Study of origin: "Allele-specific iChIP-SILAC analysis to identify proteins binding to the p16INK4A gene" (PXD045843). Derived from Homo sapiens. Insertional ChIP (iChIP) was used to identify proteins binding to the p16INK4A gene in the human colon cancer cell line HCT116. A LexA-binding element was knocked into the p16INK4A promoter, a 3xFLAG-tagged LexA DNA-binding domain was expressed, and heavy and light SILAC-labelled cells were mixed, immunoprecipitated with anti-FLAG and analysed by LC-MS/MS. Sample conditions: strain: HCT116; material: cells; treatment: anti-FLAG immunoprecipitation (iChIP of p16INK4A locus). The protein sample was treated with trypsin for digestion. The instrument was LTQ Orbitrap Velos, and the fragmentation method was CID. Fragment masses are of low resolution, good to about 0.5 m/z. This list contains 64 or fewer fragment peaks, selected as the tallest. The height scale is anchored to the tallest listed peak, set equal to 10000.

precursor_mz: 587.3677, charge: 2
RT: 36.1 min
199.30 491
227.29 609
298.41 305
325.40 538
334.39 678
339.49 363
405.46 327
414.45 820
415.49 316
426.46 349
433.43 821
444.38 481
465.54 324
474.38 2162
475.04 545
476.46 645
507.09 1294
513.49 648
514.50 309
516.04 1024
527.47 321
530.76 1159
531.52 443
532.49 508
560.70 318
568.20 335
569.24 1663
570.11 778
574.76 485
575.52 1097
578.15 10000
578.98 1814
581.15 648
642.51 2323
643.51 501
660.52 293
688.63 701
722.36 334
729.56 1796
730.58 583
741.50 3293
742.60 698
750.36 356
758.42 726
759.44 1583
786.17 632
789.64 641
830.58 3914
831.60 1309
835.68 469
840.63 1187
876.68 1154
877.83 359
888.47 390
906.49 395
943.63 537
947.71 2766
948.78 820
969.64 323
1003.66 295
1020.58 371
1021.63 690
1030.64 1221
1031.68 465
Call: LLASTLVHSVK(+6) [99%]
Calculated mass: 1172.7224 Da
Share of listed intensity explained: 37%
Cleavages seen: 8 of 10
Protein: Bcl-2-associated transcription factor 1 (BCLAF1, Q9NYF8)
Position in protein: 570-580
Taxon: Homo sapiens
Neutral mass: 1172.721 Da
Matched peaks:
a_2: 199.30
b_2: 227.29
b_3: 298.41
y_3: 339.49
y_9++: 474.38
y_4: 476.46
y_5: 575.52
precursor-H2O++: 578.15
y_6: 688.63
y_7: 789.64
b_8: 835.68
y_8: 876.68
y_8 iso1: 877.83
y_9: 947.71
y_9 iso1: 948.78
b_10-H2O: 1003.66
b_10: 1021.63